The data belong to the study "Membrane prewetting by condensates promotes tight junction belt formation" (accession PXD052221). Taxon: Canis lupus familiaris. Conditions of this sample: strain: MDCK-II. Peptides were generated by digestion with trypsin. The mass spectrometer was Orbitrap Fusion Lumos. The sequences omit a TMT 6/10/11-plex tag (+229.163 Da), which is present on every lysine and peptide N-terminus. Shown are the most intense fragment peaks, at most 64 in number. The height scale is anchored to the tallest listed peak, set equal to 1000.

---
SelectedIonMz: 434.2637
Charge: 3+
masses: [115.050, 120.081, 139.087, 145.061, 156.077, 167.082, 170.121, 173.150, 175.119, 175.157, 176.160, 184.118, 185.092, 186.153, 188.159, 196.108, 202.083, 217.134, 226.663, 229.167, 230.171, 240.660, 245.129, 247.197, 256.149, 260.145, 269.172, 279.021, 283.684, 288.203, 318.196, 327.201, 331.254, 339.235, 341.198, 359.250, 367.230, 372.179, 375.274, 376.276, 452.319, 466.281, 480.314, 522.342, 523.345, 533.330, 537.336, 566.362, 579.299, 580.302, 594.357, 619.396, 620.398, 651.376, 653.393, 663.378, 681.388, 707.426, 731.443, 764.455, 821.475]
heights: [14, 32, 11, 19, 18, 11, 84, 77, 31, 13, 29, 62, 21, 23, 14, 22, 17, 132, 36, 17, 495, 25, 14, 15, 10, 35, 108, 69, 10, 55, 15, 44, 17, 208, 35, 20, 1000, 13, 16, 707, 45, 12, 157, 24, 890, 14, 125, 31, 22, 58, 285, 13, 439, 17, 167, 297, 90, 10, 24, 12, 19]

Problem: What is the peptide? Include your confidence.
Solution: HIGGSPFK (99%)

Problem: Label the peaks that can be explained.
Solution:
376.276,y1
523.345,y2
620.398,y3
707.426,y4
764.455,y5
821.475,y6
367.230,b1
184.118,b1 2+
480.314,b2
240.660,b2 2+
537.336,b3
269.172,b3 2+
594.357,b4
681.388,b5
341.198,b5 2+
359.250,y1-NH3
663.378,b5-H2O
339.235,a1
452.319,a2
566.362,a4
653.393,a5
115.050,internal GG
145.061,internal GS
167.082,internal SP-H2O
185.092,internal SP
202.083,internal GGS
217.134,internal PF-CO
245.129,internal PF
120.081,immonium F
230.171,cleaved tag

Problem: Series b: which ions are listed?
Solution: b1, b2, b3, b4 and b5.

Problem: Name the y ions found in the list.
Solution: y1, y2, y3, y4, y5 and y6.

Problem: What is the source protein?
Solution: Filamin A (FLNA, A0A8C0TBZ3), residues 2506 to 2513 (not unique: other genes encoding it, 3).